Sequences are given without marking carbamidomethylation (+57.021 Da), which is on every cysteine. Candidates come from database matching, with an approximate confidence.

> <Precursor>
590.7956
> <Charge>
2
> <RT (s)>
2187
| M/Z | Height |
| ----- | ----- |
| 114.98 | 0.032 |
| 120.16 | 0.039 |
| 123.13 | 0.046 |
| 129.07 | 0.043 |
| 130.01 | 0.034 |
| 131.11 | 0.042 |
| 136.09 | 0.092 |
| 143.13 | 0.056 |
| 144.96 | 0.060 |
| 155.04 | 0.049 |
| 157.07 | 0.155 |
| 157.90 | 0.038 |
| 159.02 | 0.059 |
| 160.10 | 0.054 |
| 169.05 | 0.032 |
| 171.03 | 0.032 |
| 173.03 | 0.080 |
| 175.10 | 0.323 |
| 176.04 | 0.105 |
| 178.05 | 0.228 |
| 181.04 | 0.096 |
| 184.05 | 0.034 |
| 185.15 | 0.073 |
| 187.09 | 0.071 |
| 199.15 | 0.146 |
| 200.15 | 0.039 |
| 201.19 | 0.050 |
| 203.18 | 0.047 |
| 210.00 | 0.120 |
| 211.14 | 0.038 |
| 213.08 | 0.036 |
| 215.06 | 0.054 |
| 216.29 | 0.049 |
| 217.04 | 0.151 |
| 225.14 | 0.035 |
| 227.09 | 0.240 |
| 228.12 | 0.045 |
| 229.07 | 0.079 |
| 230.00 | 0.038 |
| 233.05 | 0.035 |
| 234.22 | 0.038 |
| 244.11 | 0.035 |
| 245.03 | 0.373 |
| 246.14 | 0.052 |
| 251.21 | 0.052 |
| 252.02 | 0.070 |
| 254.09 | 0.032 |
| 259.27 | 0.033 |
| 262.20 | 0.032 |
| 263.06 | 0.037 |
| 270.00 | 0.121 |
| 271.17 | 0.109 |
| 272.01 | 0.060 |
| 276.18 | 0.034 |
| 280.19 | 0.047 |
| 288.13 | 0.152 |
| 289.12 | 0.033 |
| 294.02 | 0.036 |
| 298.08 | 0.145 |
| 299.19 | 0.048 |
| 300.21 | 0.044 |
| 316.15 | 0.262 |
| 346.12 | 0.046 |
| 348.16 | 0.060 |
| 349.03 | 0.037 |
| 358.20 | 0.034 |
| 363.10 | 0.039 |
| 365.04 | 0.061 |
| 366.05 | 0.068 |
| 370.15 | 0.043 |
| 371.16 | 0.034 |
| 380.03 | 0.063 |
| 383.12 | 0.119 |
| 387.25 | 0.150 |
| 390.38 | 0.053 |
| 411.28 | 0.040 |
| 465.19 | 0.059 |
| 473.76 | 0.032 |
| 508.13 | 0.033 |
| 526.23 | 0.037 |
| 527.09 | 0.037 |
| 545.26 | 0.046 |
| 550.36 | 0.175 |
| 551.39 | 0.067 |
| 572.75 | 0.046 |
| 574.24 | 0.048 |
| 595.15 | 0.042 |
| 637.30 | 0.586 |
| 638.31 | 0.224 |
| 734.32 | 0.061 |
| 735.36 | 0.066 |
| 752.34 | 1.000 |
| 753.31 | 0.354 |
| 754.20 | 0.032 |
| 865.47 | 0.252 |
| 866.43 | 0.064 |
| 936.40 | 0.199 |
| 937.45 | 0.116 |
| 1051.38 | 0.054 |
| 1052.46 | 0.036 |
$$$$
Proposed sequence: EDALDSYVIR
Confidence: confident
Modified residues: none
Calculated monoisotopic mass: 1179.5772 Da
Mass error: -0.4 ppm
Share of listed intensity explained: 55%
Protein: Propionyl-CoA carboxylase alpha chain, mitochondrial (Pcca, P14882)
Measured neutral mass: 1179.577 Da
Residues whose order the peaks leave open: E1-D2, V8-I9
What each peak is: immonium Y = 136.09 | y1-H2O+ = 157.07 | y1+ = 175.10 | a2+ = 217.04 | b2-H2O+ = 227.09 | b2+ = 245.03 | y2+ or a3+ = 288.13 | b3-H2O+ = 298.08 | b3+ = 316.15 | y3+ = 387.25 | y4+ = 550.36 | y4+ M+1 = 551.39 | y5+ = 637.30 | y5+ M+1 = 638.31 | y6-H2O+ = 734.32 | y6-NH3+ = 735.36 | y6+ = 752.34 | y6+ M+1 = 753.31 | y7+ = 865.47 | y7+ M+1 = 866.43 | y8+ = 936.40 | y8+ M+1 = 937.45

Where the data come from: The biological source of the sample is Rattus norvegicus. Conditions of this sample: strain: Sprague-Dawley; material: brain lysate pull-down; extract: streptavidin pull-down, in-gel tryptic digest. Proteolysis: trypsin. Mass spectrometer: Orbitrap Fusion Lumos. Fragmentation method: HCD. Fragment masses are of low resolution, good to about 0.5 m/z.